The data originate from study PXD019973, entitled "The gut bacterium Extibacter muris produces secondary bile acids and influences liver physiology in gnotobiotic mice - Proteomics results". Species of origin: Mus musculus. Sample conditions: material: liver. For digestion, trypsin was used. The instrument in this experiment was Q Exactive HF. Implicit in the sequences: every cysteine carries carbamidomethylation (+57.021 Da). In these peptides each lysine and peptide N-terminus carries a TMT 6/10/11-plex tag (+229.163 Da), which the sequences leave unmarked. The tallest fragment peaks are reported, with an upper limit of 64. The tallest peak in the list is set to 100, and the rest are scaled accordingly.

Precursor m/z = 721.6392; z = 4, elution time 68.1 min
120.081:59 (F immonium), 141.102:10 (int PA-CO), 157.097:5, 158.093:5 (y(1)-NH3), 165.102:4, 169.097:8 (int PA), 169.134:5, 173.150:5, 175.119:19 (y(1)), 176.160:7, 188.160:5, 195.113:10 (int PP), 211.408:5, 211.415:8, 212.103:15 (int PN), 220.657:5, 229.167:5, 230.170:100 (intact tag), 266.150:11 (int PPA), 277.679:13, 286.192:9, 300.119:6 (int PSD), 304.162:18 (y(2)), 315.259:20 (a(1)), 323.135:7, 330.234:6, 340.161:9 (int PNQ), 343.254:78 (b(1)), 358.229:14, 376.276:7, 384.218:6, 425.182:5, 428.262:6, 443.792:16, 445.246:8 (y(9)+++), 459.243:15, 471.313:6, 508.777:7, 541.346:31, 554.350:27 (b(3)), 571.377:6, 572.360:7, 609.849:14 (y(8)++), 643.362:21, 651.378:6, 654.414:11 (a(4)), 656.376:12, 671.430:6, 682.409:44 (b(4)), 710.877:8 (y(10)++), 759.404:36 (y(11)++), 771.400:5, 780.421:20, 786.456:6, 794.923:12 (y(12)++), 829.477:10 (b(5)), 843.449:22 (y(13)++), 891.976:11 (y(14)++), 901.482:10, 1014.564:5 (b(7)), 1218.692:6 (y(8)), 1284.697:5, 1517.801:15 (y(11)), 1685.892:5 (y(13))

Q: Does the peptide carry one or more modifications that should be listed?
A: Modifications to report: none.

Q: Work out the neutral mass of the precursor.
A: Take the m/z, subtract 1.00728, multiply what remains by 4, and you get 2882.528 Da.

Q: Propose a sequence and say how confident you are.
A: IPNQFQGSPPAPSDESVKIEER (confidence 0.99)

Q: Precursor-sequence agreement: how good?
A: Theory gives m/z 721.6368; the error is then +3.4 ppm.